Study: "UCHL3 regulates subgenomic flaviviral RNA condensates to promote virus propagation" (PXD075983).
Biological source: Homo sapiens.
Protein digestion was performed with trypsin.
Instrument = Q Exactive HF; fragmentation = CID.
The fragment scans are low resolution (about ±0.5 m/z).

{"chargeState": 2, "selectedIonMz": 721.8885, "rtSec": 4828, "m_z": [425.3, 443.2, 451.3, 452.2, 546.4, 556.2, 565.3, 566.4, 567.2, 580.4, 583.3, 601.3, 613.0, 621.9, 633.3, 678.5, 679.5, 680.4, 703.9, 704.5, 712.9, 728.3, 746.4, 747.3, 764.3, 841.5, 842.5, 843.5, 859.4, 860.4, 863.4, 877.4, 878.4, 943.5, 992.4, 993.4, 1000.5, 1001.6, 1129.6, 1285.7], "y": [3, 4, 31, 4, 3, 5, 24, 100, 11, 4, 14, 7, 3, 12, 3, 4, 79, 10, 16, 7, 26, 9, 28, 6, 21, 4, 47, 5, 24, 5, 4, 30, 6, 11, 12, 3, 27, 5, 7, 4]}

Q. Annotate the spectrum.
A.
451.3,y1 +K[TMTpro]
566.4,y2 +D
679.5,y3 +I
842.5,y4 +Y
943.5,y5 +T
1000.5,y6 +G
1129.6,y7 +E
565.3,y7²⁺
621.9,y8²⁺ +I
443.2,b4
601.3,b6 +GT
764.3,b7 +Y
877.4,b8 +I
992.4,b9 +D
613.0,y8-H2O²⁺
425.3,b4-H2O
583.3,b6-H2O
746.4,b7-H2O
859.4,b8-H2O
712.9,p-H2O²⁺
452.2,y1+i
567.2,y2+i
680.4,y3+i
843.5,y4+i
860.4,b8-H2O+i
878.4,b8+i
993.4,b9+i
1001.6,y6+i

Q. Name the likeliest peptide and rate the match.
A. EAIEGTYIDK[TMTpro]
ID confidence: 99%
Lower-ranked matches: none

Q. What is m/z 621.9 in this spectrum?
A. For m/z 621.9, the assignment is y8²⁺: the last 8 residues (IEGTYIDK), charge 2+.